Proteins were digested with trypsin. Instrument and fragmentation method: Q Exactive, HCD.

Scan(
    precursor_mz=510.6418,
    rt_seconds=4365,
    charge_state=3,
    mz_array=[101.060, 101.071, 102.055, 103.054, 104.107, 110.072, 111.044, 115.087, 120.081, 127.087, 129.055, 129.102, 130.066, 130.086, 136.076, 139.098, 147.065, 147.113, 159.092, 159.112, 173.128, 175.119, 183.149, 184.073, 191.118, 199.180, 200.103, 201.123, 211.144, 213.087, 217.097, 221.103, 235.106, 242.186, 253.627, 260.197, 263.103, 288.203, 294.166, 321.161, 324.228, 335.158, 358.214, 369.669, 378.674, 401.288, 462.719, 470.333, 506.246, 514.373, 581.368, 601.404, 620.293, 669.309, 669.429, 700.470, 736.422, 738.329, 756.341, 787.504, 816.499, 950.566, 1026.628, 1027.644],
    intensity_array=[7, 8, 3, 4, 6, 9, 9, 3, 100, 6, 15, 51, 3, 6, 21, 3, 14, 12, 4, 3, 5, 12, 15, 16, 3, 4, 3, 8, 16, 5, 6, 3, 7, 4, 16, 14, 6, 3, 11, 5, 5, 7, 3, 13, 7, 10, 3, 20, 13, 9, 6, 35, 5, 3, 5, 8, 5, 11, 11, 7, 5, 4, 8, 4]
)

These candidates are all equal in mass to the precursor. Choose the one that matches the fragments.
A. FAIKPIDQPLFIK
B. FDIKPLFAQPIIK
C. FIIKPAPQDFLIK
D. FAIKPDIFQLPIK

Candidate B.

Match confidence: secure
Annotated peaks: y1 +K (147.11) | y2 +I (260.20) | y4 +PI (470.33) | y6 +AQ (669.43) | y7 +F (816.50) | y9 +PL (1026.63) | b2 +FD (263.10) | y1-H2O (129.10) | y1-NH3 (130.09) | y2-H2O (242.19) | y5-NH3 (581.37) | a2 (235.11) | int PII (324.23) | int PLF (358.21) | Q immonium (101.07) | F immonium (120.08)